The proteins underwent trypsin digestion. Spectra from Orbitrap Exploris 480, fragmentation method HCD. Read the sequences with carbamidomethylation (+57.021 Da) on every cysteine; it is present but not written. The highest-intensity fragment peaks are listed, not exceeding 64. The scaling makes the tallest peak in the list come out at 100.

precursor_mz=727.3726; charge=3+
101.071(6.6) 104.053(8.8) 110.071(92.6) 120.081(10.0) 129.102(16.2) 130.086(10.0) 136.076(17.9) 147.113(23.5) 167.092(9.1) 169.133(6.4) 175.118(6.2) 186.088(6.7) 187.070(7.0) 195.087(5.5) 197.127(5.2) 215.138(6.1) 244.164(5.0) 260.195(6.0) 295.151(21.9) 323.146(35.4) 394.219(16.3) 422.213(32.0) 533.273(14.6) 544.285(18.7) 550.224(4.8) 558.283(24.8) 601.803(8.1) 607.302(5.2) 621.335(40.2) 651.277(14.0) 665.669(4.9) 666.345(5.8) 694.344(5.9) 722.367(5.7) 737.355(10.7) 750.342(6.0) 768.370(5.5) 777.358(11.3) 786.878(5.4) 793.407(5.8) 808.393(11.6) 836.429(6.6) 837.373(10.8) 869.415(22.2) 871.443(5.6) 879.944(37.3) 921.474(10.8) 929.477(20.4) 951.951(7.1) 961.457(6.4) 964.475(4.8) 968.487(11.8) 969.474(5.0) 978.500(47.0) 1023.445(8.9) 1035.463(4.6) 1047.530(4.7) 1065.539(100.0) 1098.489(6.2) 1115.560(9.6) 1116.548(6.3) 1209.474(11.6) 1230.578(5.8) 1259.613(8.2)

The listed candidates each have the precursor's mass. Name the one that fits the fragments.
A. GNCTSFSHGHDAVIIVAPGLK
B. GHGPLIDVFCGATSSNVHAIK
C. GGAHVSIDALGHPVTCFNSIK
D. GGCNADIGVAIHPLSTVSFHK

Choice C (GGAHVSIDALGHPVTCFNSIK). The matched b and y ions number 2 for A, 4 for B, 23 for C and 1 for D.

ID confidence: almost certain, 99%
Peak assignments:
imm H: 110.071
imm F: 120.081
y(1)-18: 129.102
y(1)-17: 130.086
y(1): 147.113
internal GH-28: 167.092
internal PV-28: 169.133
b(3): 186.088
internal DA: 187.070
internal GH: 195.087
internal PV: 197.127
y(2): 260.195
a(4): 295.151
b(4): 323.146
a(5): 394.219
b(5): 422.213
y(9)^2: 533.273
b(12)^2: 558.283
y(10)^2: 601.803
y(18)^3: 665.669
y(13)^2: 722.367
b(8): 737.355
y(6): 768.370
b(16)^2: 786.878
b(9): 808.393
y(15)^2: 836.429
y(7): 869.415
y(16)^2: 879.944
b(10): 921.474
y(17)^2: 929.477
b(19)-18^2: 951.951
y(8): 968.487
b(11): 978.500
y(9)-18: 1047.530
y(9): 1065.539
b(12): 1115.560
y(11): 1259.613